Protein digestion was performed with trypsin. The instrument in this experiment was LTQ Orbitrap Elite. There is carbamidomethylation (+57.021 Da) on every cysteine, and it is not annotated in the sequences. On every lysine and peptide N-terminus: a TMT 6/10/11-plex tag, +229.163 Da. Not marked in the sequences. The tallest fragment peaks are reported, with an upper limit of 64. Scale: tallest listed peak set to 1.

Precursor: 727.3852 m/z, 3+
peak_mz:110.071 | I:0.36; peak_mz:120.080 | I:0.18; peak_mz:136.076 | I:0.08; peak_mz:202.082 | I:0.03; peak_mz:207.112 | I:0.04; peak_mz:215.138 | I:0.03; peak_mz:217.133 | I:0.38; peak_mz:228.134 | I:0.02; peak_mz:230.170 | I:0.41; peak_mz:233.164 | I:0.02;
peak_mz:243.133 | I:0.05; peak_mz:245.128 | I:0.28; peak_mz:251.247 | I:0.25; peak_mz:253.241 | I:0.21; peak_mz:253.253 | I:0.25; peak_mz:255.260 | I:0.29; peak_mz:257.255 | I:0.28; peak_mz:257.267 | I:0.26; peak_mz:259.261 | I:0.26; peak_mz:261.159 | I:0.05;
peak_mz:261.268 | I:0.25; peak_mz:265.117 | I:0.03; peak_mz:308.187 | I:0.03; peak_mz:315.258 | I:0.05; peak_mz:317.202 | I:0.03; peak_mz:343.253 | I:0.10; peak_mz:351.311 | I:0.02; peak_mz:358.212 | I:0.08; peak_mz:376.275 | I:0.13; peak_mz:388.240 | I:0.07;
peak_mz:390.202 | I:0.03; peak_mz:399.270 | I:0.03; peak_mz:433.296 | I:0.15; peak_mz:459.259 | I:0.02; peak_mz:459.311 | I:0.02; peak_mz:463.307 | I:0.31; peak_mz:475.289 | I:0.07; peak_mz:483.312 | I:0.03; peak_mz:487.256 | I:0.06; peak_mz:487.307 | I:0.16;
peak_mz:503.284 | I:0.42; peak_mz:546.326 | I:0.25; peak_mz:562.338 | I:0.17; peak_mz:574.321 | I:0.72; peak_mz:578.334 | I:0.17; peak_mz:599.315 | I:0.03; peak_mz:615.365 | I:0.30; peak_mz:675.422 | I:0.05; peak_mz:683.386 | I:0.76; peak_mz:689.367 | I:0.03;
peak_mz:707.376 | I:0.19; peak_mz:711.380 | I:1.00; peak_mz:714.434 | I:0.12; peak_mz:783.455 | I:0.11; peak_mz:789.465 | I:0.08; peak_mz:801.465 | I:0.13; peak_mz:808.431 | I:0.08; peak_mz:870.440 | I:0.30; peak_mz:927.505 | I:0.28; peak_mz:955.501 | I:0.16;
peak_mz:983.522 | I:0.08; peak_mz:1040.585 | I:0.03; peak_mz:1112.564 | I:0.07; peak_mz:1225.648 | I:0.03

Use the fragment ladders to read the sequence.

The 3+ precursor at m/z 727.3852 corresponds to a neutral mass of 2179.134 Da.

y series | from C-terminus | start H2O + H+ (19.018):
y1 376.275: +357.257 = K(+229.16)
y2 463.307: +87.032 = S
y3 578.334: +115.027 = D
y4 707.376: +129.042 = E
y5 870.440: +163.064 = Y
y6 983.522: +113.082 = L/I
y7 1112.564: +129.042 = E
y8 1225.648: +113.084 = L/I
MH+ exceeds the last y ion by 954.49, corresponding to a stretch of undetermined residues

Beginning at a proton (1.007), read the b ions from the N-terminus:
b1 343.253: +342.246 = L/I with the terminal +229.16
b2 503.284: +160.031 = C(+57.02)
b3 574.321: +71.037 = A
b4 711.380: +137.059 = H
b5 808.431: +97.051 = P
b6 955.501: +147.070 = F

The peptide in the match is LCAHPFLEIYEDSK, at 2179.139 Da by calculation. The steps do not tell L from I, so the letters chosen there are not shown by the ladders.

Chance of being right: 99%
Labelled peaks: 110.071 = immonium H, 120.080 = immonium F, 136.076 = immonium Y, 215.138 = LE-CO internal, 217.133 = PF-CO internal, 230.170 = whole tag, 233.164 = FL-CO internal, 243.133 = LE internal, 245.128 = PF internal, 261.159 = FL internal, 315.258 = a1, 343.253 = b1, 358.212 = PFL internal, 376.275 = y1, 390.202 = FLE internal, 463.307 = y2, 475.289 = a2, 487.256 = PFLE internal, 503.284 = b2, 546.326 = a3, 574.321 = b3, 578.334 = y3, 599.315 = b8²⁺, 683.386 = a4, 689.367 = y4-H2O, 707.376 = y4, 711.380 = b4, 808.431 = b5, 870.440 = y5, 927.505 = a6, 955.501 = b6, 983.522 = y6, 1112.564 = y7, 1225.648 = y8
Looks chimeric with: SAVQVSFESNLNIEGK (3+, m/z 727.40): 388.240 = b2, 433.296 = y2, 487.307 = b3, 562.338 = y3, 615.365 = b4, 675.422 = y4, 714.434 = b5, 789.465 = y5, 801.465 = b6